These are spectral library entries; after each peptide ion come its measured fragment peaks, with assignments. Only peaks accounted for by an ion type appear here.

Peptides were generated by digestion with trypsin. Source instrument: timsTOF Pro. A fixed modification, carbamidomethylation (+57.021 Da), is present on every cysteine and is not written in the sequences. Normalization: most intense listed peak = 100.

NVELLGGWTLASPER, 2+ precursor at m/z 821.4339
1. 214.119,5 = b2
2. 325.147,2 = b3-18
3. 326.131,3 = b3-17
4. 343.158,38 = b3
5. 384.184,2 = y3-17
6. 401.211,13 = y3
7. 439.218,5 = b4-17
8. 456.243,26 = b4
9. 488.244,18 = y4
10. 552.302,3 = b5-17
11. 559.282,13 = y5
12. 569.327,12 = b5
13. 666.347,5 = b7-17
14. 672.365,16 = y6
15. 683.368,5 = b7
16. 755.406,3 = y7-18
17. 773.411,24 = y7
18. 869.445,6 = b8
19. 959.489,14 = y8
20. 970.500,3 = b9
21. 1016.513,27 = y9
22. 1073.533,100 = y10
23. 1186.615,40 = y11
24. 1299.702,14 = y12
25. 1428.749,13 = y13
ID confidence: secure

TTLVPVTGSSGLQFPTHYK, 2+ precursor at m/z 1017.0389
1. 298.174,9 = b3-18
2. 314.207,2 = int. TLV
3. 316.184,11 = b3
4. 415.251,10 = b4
5. 447.234,3 = y3
6. 484.309,2 = a5
7. 512.302,5 = b5
8. 593.371,1 = b6-18
9. 611.373,2 = b6
10. 645.337,7 = y5
11. 712.426,2 = b7
12. 792.403,10 = y6
13. 920.460,3 = y7
14. 1177.604,1 = y10
15. 1321.635,2 = y12
16. 1422.693,10 = y13
17. 1618.823,69 = y15
18. 1717.888,6 = y16
19. 2033.061,100 = parent
ID confidence: secure

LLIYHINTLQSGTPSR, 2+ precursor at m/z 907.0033
1. 640.378,5 = b5
2. 732.360,2 = y7
3. 753.466,4 = b6
4. 845.442,2 = y8
5. 946.495,1 = y9
6. 968.557,1 = b8
7. 1060.534,4 = y10
8. 1173.626,1 = y11
9. 1310.674,8 = y12
10. 1473.738,6 = y13
11. 1586.816,4 = y14
12. 1812.990,100 = parent
ID confidence: secure